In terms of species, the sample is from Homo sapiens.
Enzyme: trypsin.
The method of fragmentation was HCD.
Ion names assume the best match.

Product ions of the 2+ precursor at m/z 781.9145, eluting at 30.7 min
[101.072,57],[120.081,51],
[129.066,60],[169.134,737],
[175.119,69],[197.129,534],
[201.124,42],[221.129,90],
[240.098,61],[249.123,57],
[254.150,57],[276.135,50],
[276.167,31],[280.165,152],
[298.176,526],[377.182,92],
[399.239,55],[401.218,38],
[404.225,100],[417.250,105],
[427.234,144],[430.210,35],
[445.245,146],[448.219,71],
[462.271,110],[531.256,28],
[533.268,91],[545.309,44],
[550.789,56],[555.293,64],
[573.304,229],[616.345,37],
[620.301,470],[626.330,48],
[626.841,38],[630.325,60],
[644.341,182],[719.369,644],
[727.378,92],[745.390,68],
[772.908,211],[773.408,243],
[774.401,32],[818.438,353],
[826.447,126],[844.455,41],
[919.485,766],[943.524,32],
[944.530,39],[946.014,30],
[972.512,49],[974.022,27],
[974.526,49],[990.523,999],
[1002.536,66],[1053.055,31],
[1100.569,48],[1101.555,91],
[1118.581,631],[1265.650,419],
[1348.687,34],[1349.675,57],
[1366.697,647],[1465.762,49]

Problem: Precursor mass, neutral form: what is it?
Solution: Subtract 1.00728 from the m/z and multiply the result by 2: 1561.814 Da.

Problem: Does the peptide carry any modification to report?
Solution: No modifications to list.

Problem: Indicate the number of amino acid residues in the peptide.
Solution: Peptide length = 14 residues.

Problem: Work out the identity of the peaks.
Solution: y1 +R (175.12) | y2 +T (276.17) | y3 +Q (404.23) | y4 +E (533.27) | y5 +S (620.30) | y6 +V (719.37) | y7 +V (818.44) | y8 +T (919.49) | y9 +A (990.52) | y10 +Q (1118.58) | y11 +F (1265.65) | y12 +T (1366.70) | y13 +V (1465.76) | b2 +PV (197.13) | b3 +T (298.18) | b4 +F (445.25) | b5 +Q (573.30) | b6 +A (644.34) | b7 +T (745.39) | b8 +V (844.46) | b9 +V (943.52) | y9-H2O (972.51) | y10-H2O (1100.57) | y10-NH3 (1101.56) | y10-H2O(2+) (550.79) | y12-H2O (1348.69) | y12-NH3 (1349.68) | b3-H2O (280.17) | b4-H2O (427.23) | b5-H2O (555.29) | b6-H2O (626.33) | b7-H2O (727.38) | b8-H2O (826.45) | a2 (169.13) | a4 (417.25) | a5 (545.31) | a6 (616.35) | precursor-H2O(2+) (772.91) | int(VT) (201.12) | int(TF-CO) (221.13) | int(TF) (249.12) | int(FQ) (276.14) | int(TFQ) (377.18) | int(TFQA) (448.22) | immonium Q (101.07) | immonium F (120.08) | precursor-H2O(2+) M+1 (773.41)

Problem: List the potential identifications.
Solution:
#1 PVTFQATVVSEQTR (very strong, 99%)

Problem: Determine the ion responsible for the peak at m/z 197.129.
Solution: The peak at m/z 197.129 is b2: the first 2 residues (PV), charge 1+.

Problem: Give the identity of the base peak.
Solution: The peak at m/z 990.523 is y9: the last 9 residues (ATVVSEQTR), charge 1+.

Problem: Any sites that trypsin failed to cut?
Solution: Count: 0.

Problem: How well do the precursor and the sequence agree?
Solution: Compared with the calculated m/z (781.9123), the error amounts to +2.8 ppm.